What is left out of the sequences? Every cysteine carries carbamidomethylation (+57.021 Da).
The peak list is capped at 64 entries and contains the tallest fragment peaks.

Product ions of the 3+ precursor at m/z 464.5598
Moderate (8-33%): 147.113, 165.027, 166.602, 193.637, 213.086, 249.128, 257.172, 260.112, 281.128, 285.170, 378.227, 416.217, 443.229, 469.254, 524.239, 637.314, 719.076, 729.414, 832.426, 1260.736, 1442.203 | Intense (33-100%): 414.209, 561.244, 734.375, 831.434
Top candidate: RGAEM(ox)PPLDFDK (0.99)
Monoisotopic mass: 1390.6551 Da
Error: +1.8 ppm
Bond coverage: 7 of 11
Source protein: Pyruvate carboxylase (BV898_12899, A0A1W0WCG9)
Species: Hypsibius exemplaris
Residues whose order the peaks leave open: R1-A3, D9-D11
Fragment annotation: 147.113: y1 +K, 524.239: y4 +DFD, 637.314: y5 +L, 734.375: y6 +P, 831.434: y7 +P, 416.217: y7++, 285.170: b3 +RGA, 414.209: b4 +E, 561.244: b5 +M(ox), 281.128: b5++, 257.172: a3, 443.229: precursor-CH4SO+++

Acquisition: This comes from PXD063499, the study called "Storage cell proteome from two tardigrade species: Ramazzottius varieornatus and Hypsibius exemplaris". Species listed for the study: Ramazzottius varieornatus and Hypsibius exemplaris. The enzyme used for digestion was trypsin. Which instrument and fragmentation? Orbitrap Exploris 480 and HCD.